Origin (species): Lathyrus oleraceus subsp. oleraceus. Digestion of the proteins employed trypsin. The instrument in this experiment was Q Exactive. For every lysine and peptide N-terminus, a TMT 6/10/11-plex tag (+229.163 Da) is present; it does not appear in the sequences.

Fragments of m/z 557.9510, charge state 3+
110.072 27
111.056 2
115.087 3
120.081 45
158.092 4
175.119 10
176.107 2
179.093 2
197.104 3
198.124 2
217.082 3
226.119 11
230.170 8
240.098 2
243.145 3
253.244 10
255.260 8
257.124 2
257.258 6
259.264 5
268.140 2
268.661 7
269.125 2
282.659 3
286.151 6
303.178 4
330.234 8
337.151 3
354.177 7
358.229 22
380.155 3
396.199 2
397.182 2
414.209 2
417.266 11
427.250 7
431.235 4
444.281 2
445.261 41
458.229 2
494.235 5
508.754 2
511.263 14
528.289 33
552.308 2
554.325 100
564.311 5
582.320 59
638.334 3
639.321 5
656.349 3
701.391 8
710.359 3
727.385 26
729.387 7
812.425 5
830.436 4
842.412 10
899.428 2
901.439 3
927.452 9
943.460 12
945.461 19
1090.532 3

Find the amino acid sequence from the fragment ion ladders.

Precursor at m/z 557.9510 and 3+, hence neutral mass 1670.831 Da.

y series, C-terminal end first, starting from the mass of water plus a proton (19.018):
y1 175.119: +156.101 = R
y2 303.178: +128.059 = Q
y3 431.235: +128.057 = Q
y4 528.289: +97.054 = P
y5 656.349: +128.060 = Q
y6 727.385: +71.036 = A
y7 842.412: +115.027 = D
y8 943.460: +101.048 = T
y9 1090.532: +147.072 = F
From the last y ion to the whole peptide (MH+): 581.31 = an unassigned stretch

Start at 1.007 (a proton) and follow the b series from the N-terminus:
b1 358.229: +357.222 = Q with the terminal +229.16
b2 445.261: +87.032 = S
b3 582.320: +137.059 = H
b4 729.387: +147.067 = F
b5 830.436: +101.049 = T
b6 945.461: +115.025 = D

It matches QSHFTDAQPQQR, which is 1670.833 Da by calculation.

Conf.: secure
Identified fragments: immonium H = 110.072, immonium F = 120.081, y1-17 = 158.092, y1 = 175.119, internal-QP-28 = 198.124, internal-TD = 217.082, internal-QP = 226.119, intact tag = 230.170, internal-QQ = 257.124, b3-18^2+ = 282.659, y2-17 = 286.151, y2 = 303.178, a1 = 330.234, internal-QPQ = 354.177, b1 = 358.229, y3-17 = 414.209, a2 = 417.266, b2-18 = 427.250, y3 = 431.235, b2 = 445.261, b7^2+ = 508.754, y4-17 = 511.263, y4 = 528.289, a3 = 554.325, b3-18 = 564.311, b3 = 582.320, y5-17 = 639.321, y5 = 656.349, a4 = 701.391, y6-17 = 710.359, y6 = 727.385, b4 = 729.387, b5-18 = 812.425, b5 = 830.436, y7 = 842.412, b6-18 = 927.452, y8 = 943.460, b6 = 945.461, y9 = 1090.532